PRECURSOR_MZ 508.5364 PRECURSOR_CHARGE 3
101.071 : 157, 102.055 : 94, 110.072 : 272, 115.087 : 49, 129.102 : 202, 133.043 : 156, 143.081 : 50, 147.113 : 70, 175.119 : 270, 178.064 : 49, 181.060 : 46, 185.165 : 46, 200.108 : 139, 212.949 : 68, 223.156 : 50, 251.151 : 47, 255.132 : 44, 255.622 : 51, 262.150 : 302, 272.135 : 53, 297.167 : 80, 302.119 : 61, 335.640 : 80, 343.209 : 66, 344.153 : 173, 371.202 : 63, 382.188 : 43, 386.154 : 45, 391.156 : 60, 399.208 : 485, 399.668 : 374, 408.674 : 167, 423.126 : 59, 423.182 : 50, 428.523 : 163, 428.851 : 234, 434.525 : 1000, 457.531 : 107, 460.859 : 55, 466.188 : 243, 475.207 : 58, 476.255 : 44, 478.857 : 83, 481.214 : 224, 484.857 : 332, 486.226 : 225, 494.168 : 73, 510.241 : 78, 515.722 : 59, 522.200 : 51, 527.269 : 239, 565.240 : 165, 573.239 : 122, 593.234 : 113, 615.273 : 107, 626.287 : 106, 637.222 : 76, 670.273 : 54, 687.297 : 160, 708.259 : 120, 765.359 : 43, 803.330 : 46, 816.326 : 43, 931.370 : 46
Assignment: AC[+47.9847]RDVDEC[+57.0215]QHSR (confidence 85%)
Molecular formula: C55H90N22O25S2 | Monoisotopic mass: 1522.5889 Da | Intensity explained: 69% | Backbone bonds with an ion: 11 of 11 | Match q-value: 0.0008 | Protein's organism: Mus musculus | Stretches of unproven order: none
Matched peaks: {"y10+++": 434.525, "y3": 399.208, "y6-H2O++": 399.668, "y11+++": 484.857, "y2": 262.150, "imm H": 110.072, "y1": 175.119, "y7++": 466.188, "y4": 527.269, "y5++": 344.153, "y6++": 408.674, "a5": 565.240, "y5": 687.297, "imm Q": 101.071, "imm C(cam)": 133.043, "y3++": 200.108, "y9++": 573.239, "b6": 708.259, "b5": 593.234, "imm E": 102.055, "y5-NH3++": 335.640, "y4-NH3": 510.241, "b4": 494.168, "internal RDV": 371.202, "internal C[+47.9847]RD": 423.126, "y8++": 515.722, "y5-NH3": 670.273, "internal RD": 272.135, "internal C[+47.9847]RDV": 522.200, "y4-NH3++": 255.622, "y7": 931.370, "y4-H2O++": 255.132, "y3-NH3": 382.188}

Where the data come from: organism=Mus musculus. Proteins were proteolysed with trypsin.